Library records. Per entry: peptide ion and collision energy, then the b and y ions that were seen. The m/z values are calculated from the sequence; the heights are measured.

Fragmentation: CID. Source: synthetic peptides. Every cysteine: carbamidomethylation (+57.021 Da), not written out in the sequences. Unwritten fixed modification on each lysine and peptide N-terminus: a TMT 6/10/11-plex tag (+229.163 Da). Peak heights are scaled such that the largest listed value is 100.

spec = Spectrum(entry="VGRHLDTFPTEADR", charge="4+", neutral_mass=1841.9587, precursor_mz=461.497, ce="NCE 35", x=[578.327,504.793,361.183,344.667,454.269,336.864,386.260,556.956,451.921,505.583,175.119,490.226,494.935,271.684,290.146,303.182,418.201,591.273,688.326,245.616,340.214,396.756,434.542,518.614,542.361,677.377], height=[100,52,12,11,10,7,7,7,5,5,4,4,4,3,3,2,2,2,2,1,1,1,1,1,1,1], annotation=["b8^2","b7^2","y3","y6^2","b6^2","b7^3","b2","b13^3","b10^3","y13^3","y1","y4","b11^3","b3^2","y2","b6^3","y7^2","y5","y6","y4^2","b4^2","b5^2","y11^3","b12^3","b3","b10^2"])

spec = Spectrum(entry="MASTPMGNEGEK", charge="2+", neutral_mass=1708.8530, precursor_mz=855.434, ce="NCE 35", x=[1090.540,620.328,562.340,519.280,376.276,1148.528,1278.620,432.248,1349.657,361.211,1334.592,1191.588,862.447,691.382,1019.485,805.425,993.487,545.774,505.318,905.442,1205.549,431.727], height=[100,36,33,26,22,20,20,19,19,18,14,13,11,8,8,6,6,4,3,3,3,1], annotation=["y8","b4","y3","b3","y1","b9","y10","b2","y11","b1","b11","y9","y6","y4","b8","y5","y7","y8^2","y2","b7","b10","y6^2"])

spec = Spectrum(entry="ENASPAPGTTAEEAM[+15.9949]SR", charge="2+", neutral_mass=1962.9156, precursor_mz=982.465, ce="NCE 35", x=[631.325,799.415,1333.605,1165.515,544.293,803.362,1484.707,359.213,473.256,953.489,1355.664,1420.637], height=[100,100,83,67,33,33,33,17,17,17,17,17], annotation=["b4","b6","y13","y11","b3","y16^2","b13","b1","b2","b8","b12","y14"])

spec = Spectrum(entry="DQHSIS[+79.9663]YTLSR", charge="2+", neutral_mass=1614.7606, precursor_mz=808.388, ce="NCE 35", x=[639.346,345.197,610.315,721.332,473.256,697.347,570.750,476.283,1441.656,572.263,636.293,375.235,1006.461,677.816,1143.519,1271.578,489.218,621.274,919.428,1241.540,1354.624,1140.492,262.151,977.429,403.676,460.218,810.431,405.719], height=[100,95,65,63,42,38,35,30,30,29,25,24,23,22,19,18,17,17,12,8,8,7,6,5,4,3,3,2], annotation=["y5","b1","b3","b10^2","b2","b4","b7^2","y4","b10","y9^2","y10^2","y3","y8","b9^2","y9","y10","b6^2","b8^2","y7","b8","b9","b7","y2","b6","y6^2","y7^2","b5","b5^2"])

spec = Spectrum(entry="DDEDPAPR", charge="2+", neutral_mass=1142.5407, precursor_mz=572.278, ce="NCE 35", x=[704.294,440.262,460.224,555.289,589.267,684.331], height=[100,96,3,2,1,1], annotation=["b4","y4","b2","y5","b3","y6"])

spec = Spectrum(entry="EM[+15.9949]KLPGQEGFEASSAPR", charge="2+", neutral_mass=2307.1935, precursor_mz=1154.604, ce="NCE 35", x=[1332.618,976.590,921.442,975.501,588.310,1387.766,1720.898,1445.702,863.506,864.421,1050.485,589.775,901.984,1019.022,1258.723,717.353,939.987,1067.548,1130.664,1073.643,1235.565,1802.960,430.241,517.273,1791.935,343.209,359.213,506.248,896.471,983.503,1178.544,1591.855,1949.995,1965.999,618.286,796.431,860.953,1444.787], height=[100,50,44,31,26,21,19,18,10,7,7,6,6,6,6,5,5,5,5,4,4,4,3,3,3,2,2,2,2,2,2,2,2,2,1,1,1,1], annotation=["y13","b4","y9","y16^2","y6","b8","b11","y14","b3","y8","y10","y11^2","y15^2","b15^2","b7","y7","b13^2","b16^2","b6","b5","y12","y15","y4","y5","b12","y3","b1","b2","b12^2","b14^2","y11","b10","y16","b14","y12^2","b10^2","b11^2","b9"])

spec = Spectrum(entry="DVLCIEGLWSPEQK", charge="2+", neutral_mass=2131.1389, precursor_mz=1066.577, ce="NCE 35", x=[730.430,1129.612,817.462,1003.541,959.507,1173.646,1016.528,1315.692,1302.689,1402.724,717.380,830.464,557.350,1415.773,1575.804,504.334,444.266,345.197,1116.625,1688.888,376.276,1628.819,1787.956,1756.878,633.377,558.816], height=[100,97,95,89,81,77,54,51,46,46,45,35,26,24,24,20,18,16,16,14,11,10,8,7,4,2], annotation=["y4","b8","y5","y6","b6","y8","b7","b9","y9","b10","b4","b5","b3","y10","y11","y2","b2","b1","y7","y12","y1","b12","y13","b13","y3","y7^2"])

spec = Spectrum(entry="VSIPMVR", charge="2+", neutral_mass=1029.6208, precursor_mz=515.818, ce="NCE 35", x=[757.448,702.397,529.355,856.516,416.271,175.119,329.239,615.365,626.407,274.187,405.228], height=[100,99,98,53,45,44,38,14,6,4,2], annotation=["b5","y6","b3","b6","b2","y1","b1","y5","b4","y2","y3"])

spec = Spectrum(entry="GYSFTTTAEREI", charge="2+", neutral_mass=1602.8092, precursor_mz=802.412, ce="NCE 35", x=[672.343,736.865,1187.578,785.403,1154.569,417.246,987.498,684.355,886.451,1058.536,537.287,450.255,1067.537,287.192,920.468,1317.632,819.421,718.373,617.325,546.288,659.320], height=[100,81,53,34,33,31,31,30,25,24,21,20,20,18,18,15,14,12,10,5,5], annotation=["b10^2","b11^2","b9","b5","y10","y3","b7","b4","b6","b8","b3","b2","y9","b1","y8","y11","y7","y6","y5","y4","y11^2"])

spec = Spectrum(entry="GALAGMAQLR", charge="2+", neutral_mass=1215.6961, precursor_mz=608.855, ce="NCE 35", x=[730.412,599.371,929.508,746.398,801.449,930.519,471.313,358.229,542.350,675.361,859.482,1042.592,287.192,487.299,175.119,288.203,416.262,618.339,309.673,338.184], height=[100,98,92,79,66,63,60,56,56,55,53,38,27,14,10,9,6,6,2,2], annotation=["b6","b5","b8","y7","b7","y9","b3","b2","b4","y6","y8","b9","b1","y4","y1","y2","y3","y5","y5^2","y6^2"])

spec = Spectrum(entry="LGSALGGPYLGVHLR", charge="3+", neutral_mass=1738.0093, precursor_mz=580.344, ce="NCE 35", x=[785.472,477.780,558.345,506.290,694.436,671.429,728.450,425.262,524.330,726.414,782.956,534.801,1045.588,954.552,857.499,347.722,288.203,487.308,175.119,1068.595,291.180,343.254,591.343,670.378,698.888,213.135,429.253,626.862,1011.573,400.276,1158.672,1215.693,1314.762,262.669], height=[100,91,80,41,40,37,31,28,24,22,21,20,20,15,13,11,10,7,6,6,5,5,5,5,5,3,3,3,3,2,2,2,2,1], annotation=["b7","y8^2","b4","y9^2","y6","b5","b6","y3","y4","b13^2","b14^2","y10^2","b9","y8","y7","y6^2","y2","b3","y1","y10","y5^2","b1","y11^2","y13^2","y14^2","y3^2","y7^2","y12^2","y9","b2","b10","b11","b12","y4^2"])

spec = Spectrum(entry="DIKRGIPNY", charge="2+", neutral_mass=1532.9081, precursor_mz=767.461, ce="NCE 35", x=[595.366,571.377,676.924,1076.641,458.281,1141.746,563.282,393.177,514.834,486.324,345.197,1189.725,619.903,506.261,719.383,538.824,815.539,971.640,360.195,1028.662,296.124], height=[100,77,43,28,26,17,13,12,12,11,9,9,8,7,4,3,3,3,2,2,1], annotation=["y8^2","b6^2","b8^2","y7","b2","b6","y5","y3","b5^2","b4^2","b1","y8","b7^2","y4","y6","y7^2","b3","b4","y6^2","b5","y2"])

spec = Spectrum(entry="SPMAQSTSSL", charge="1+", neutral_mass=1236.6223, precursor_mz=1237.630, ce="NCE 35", x=[921.435,744.391,1106.535,1019.503,932.471,831.423,616.333,545.295,693.341,622.304], height=[100,88,87,73,61,55,46,30,4,3], annotation=["y9","b5","b9","b8","b7","b6","b4","b3","y7","y6"])

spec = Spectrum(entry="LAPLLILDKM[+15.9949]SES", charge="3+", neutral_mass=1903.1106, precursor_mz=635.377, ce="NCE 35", x=[718.486,792.004,835.520,624.428,737.512,850.596,941.445,527.768,469.160,471.226,235.092,826.418,322.124,584.310,963.680,1054.529,343.254,414.291], height=[100,72,38,31,24,24,24,21,14,14,10,10,7,7,7,7,3,3], annotation=["b9^2","b10^2","b11^2","b4","b5","b6","y6","y7^2","y4","y6^2","y2","y5","y3","y8^2","b7","y7","b1","b2"])